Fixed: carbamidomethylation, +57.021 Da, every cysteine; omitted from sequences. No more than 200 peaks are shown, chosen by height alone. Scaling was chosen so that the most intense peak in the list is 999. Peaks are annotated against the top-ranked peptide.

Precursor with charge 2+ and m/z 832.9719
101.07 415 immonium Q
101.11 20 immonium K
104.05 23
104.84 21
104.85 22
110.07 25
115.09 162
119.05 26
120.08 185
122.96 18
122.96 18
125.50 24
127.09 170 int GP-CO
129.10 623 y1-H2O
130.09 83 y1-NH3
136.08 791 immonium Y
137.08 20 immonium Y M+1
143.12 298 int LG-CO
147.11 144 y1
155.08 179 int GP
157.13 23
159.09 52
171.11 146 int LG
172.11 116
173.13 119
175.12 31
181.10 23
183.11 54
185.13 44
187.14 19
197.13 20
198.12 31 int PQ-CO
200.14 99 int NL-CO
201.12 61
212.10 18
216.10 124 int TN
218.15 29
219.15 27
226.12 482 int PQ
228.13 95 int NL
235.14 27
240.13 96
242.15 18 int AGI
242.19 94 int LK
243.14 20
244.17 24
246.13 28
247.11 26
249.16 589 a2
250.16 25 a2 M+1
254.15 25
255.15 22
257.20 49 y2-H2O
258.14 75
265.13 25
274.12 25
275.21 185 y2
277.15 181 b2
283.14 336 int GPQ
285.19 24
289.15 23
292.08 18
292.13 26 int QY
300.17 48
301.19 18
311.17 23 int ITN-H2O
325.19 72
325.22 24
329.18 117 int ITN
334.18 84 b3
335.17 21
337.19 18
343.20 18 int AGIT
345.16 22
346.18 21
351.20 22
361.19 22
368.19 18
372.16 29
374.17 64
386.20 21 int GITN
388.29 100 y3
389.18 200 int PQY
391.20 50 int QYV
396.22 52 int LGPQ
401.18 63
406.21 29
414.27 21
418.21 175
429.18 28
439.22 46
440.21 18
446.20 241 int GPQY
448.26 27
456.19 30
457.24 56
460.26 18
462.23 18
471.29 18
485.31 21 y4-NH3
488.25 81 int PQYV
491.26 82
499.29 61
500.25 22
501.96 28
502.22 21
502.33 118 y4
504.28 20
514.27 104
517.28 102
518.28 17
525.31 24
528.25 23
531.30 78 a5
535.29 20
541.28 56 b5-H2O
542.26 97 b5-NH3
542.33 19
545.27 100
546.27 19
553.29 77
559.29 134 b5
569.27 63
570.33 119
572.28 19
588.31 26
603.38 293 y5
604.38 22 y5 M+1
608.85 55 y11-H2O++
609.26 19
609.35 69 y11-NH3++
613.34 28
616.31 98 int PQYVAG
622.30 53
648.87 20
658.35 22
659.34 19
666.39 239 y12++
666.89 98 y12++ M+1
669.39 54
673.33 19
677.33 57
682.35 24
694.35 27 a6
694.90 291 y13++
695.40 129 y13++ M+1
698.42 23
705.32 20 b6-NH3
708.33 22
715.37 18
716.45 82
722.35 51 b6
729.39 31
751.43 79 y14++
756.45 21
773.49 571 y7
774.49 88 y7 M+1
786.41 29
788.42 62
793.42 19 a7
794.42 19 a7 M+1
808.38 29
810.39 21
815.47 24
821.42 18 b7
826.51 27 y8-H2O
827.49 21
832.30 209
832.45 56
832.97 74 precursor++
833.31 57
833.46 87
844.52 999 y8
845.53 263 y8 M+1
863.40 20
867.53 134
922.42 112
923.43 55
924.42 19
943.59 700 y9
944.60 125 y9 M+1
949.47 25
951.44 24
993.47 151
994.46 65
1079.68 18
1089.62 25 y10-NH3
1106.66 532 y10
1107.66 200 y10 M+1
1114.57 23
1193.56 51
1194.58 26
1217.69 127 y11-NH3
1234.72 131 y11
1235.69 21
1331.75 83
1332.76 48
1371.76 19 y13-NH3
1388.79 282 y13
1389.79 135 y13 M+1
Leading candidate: YLGPQYVAGITNLKK
P(correct): 0.99
Molecular formula: C78H125N19O21; Calculated mass: 1663.9297 Da; Precursor mass error: -0.3 ppm; Share of listed intensity explained: 69%; Backbone bonds with an ion: 13 of 14

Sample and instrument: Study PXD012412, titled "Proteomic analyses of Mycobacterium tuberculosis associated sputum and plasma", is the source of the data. The study's record names Mycobacterium tuberculosis and Homo sapiens. Experimental condition: extract: FASP tryptic digest. Proteins were cut into peptides with trypsin. Instrument = Q Exactive; fragmentation = HCD.